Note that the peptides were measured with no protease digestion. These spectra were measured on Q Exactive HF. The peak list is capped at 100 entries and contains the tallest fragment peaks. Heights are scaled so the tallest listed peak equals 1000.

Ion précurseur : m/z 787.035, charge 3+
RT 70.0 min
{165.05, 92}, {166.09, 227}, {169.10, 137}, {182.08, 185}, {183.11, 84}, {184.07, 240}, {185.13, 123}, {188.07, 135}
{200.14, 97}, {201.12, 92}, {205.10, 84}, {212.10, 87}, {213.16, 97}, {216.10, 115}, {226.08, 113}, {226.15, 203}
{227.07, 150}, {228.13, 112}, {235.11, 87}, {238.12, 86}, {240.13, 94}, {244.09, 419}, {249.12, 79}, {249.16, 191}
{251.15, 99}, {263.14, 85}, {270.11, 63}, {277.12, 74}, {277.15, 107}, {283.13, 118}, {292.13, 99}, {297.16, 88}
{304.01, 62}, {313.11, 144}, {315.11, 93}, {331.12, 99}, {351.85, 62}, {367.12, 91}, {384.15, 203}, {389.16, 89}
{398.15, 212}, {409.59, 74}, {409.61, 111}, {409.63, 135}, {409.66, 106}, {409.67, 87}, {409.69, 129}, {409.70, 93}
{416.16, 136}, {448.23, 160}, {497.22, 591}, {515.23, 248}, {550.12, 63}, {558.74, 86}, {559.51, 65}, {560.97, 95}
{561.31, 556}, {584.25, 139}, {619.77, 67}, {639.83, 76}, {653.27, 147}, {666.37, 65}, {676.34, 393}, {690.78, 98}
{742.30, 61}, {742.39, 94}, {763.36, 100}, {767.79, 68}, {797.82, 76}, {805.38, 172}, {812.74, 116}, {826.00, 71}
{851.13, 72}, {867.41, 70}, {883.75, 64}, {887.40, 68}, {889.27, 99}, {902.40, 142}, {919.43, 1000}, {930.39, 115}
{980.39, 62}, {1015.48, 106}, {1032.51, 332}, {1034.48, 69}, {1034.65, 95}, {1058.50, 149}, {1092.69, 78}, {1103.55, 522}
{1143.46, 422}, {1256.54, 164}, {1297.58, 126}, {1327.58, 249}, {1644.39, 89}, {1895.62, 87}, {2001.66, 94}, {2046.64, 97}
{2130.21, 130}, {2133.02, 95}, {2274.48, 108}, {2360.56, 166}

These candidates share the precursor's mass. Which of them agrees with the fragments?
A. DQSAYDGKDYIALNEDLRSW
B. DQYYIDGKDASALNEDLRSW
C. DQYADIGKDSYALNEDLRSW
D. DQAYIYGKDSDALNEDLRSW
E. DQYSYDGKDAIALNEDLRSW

Final answer: A, DQSAYDGKDYIALNEDLRSW. Matched b and y ions stand at 17 for A, 14 for B, 14 for C, 14 for D and 15 for E.

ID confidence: 99%
Fragment matches: y1 at 205.10, y2 at 292.13, y3 at 448.23, y4 at 561.31, y5 at 676.34, y6 at 805.38, y7 at 919.43, y8 at 1032.51, y9 at 1103.55, y18++ at 1058.50, b2 at 244.09, b3 at 331.12, b9 at 980.39, b10 at 1143.46, b11 at 1256.54, b12 at 1327.58, b18++ at 1034.48, y7-NH3 at 902.40, y8-NH3 at 1015.48, b2-H2O at 226.08, b2-NH3 at 227.07, b3-H2O at 313.11, b4-H2O at 384.15, b11-H2O++ at 619.77, a2 at 216.10, int(IA) at 185.13, int(LN-CO) at 200.14, int(LN) at 228.13, int(AY) at 235.11, int(YI-CO) at 249.16, int(YI) at 277.15